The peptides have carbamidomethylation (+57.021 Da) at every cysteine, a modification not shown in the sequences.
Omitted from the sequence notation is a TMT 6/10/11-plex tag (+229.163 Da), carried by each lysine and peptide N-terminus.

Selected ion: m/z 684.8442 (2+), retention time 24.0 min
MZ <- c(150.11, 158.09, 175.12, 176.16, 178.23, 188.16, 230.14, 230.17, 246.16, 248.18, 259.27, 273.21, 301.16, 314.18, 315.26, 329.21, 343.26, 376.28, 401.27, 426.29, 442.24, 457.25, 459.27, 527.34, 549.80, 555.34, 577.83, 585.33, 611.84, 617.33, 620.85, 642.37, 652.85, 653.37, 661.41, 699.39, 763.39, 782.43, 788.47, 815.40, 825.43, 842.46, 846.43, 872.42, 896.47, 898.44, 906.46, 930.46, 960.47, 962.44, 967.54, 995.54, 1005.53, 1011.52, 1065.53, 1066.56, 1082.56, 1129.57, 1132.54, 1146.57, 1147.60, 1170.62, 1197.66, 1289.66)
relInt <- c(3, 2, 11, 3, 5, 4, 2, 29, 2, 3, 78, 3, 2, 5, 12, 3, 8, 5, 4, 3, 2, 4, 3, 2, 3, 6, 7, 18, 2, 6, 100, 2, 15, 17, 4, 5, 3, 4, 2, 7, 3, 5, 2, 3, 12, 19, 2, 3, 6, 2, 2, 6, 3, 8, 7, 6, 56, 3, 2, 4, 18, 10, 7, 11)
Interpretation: LM[+15.9949]ESGM[+15.9949]NVAR
Match confidence: 90%
Molecular formula: C52[13C]4H98N15[15N]O19S2; Share of listed intensity explained: 20%; Bonds covered: 5 of 9; Protein match: Pyruvate kinase (pyk, P80885); Residues: 23-32; Protein's organism: Bacillus subtilis
Identified fragments:
158.09,y1-NH3
175.12,y1
230.17,tag ion
246.16,y2
315.26,a1
343.26,b1
426.29,b2-CH4SO
442.24,y4-NH3
459.27,y4
555.34,b3-CH4SO
642.37,b4-CH4SO
652.85,precursor-CH4SO++
699.39,b5-CH4SO
763.39,b5
815.40,y8-CH4SO
846.43,b6-CH4SO
960.47,b7-CH4SO
962.44,y9-CH4SO

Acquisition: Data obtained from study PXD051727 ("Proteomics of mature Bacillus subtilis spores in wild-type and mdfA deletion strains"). Organism of origin: Bacillus subtilis PY79. Enzyme used for proteolysis: trypsin. MS used: Orbitrap Fusion.